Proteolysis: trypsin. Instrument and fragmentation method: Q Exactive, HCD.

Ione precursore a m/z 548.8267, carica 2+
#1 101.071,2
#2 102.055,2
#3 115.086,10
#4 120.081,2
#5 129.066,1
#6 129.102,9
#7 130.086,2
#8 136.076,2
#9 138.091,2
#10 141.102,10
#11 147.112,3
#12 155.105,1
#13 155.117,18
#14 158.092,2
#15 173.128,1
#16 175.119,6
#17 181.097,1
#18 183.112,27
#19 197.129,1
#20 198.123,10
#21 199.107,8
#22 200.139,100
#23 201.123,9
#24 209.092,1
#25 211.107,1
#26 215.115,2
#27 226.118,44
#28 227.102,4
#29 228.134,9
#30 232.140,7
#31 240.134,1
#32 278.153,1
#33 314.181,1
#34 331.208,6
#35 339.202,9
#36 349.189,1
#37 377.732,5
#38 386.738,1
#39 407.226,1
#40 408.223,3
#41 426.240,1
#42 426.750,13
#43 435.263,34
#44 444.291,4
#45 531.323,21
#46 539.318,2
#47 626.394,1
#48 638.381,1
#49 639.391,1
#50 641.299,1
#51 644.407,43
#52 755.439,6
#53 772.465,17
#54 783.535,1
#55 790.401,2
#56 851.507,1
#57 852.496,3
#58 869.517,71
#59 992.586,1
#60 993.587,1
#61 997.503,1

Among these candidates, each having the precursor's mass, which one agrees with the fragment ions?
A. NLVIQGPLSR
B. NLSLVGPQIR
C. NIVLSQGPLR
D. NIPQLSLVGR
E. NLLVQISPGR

D, NIPQLSLVGR. Series b and y, matched ions: 4 for A, 4 for B, 4 for C, 11 for D and 5 for E.

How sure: very high, 99%
Explained peaks: 175.119 = y1; 232.140 = y2; 331.208 = y3; 444.291 = y4; 531.323 = y5; 644.407 = y6; 772.465 = y7; 386.738 = y7(2+); 869.517 = y8; 435.263 = y8(2+); 228.134 = b2; 158.092 = y1-NH3; 215.115 = y2-NH3; 314.181 = y3-NH3; 626.394 = y6-H2O; 755.439 = y7-NH3; 377.732 = y7-H2O(2+); 851.507 = y8-H2O; 852.496 = y8-NH3; 426.750 = y8-NH3(2+); 211.107 = b2-NH3; 200.139 = a2; 173.128 = int(LS-CO); 183.112 = int(LS-H2O); 198.123 = int(PQ-CO); 201.123 = int(LS); 226.118 = int(PQ); 339.202 = int(IPQ); 539.318 = int(PQLSL); 638.381 = int(PQLSLV); 101.071 = immonium Q